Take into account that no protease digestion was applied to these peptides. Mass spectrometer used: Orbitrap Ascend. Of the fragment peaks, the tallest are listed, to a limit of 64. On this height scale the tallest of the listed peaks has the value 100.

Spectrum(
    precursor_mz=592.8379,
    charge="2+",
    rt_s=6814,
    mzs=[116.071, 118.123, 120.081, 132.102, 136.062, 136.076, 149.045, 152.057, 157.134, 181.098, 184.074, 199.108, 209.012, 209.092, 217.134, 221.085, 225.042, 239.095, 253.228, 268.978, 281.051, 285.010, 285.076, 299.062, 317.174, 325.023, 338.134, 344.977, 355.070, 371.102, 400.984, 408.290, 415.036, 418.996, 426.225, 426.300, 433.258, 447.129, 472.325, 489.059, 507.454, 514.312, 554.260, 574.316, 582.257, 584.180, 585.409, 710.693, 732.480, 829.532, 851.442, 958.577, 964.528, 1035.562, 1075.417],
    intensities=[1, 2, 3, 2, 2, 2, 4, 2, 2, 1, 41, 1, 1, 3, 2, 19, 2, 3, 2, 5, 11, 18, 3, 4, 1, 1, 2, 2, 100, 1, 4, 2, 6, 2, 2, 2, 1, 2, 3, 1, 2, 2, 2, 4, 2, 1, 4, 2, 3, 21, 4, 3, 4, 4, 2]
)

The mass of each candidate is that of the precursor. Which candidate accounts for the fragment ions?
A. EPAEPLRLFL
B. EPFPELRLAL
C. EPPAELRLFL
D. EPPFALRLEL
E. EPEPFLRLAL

E = EPEPFLRLAL. Matched fragment ions of the b and y series: 2 for A, 4 for B, 2 for C, 2 for D and 6 for E.

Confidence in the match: 99%
Assignments: 829.532 = y7 | 1035.562 = b9-H2O | 585.409 = y5 | 851.442 = b7-H2O | 964.528 = b8-H2O | 472.325 = y4 | 732.480 = y6 | 120.081 = immonium F | 209.092 = b2-H2O | 958.577 = y8 | 426.225 = b7-H2O 2+ | 338.134 = b3-H2O | 132.102 = y1 | 582.257 = b5-H2O | 199.108 = a2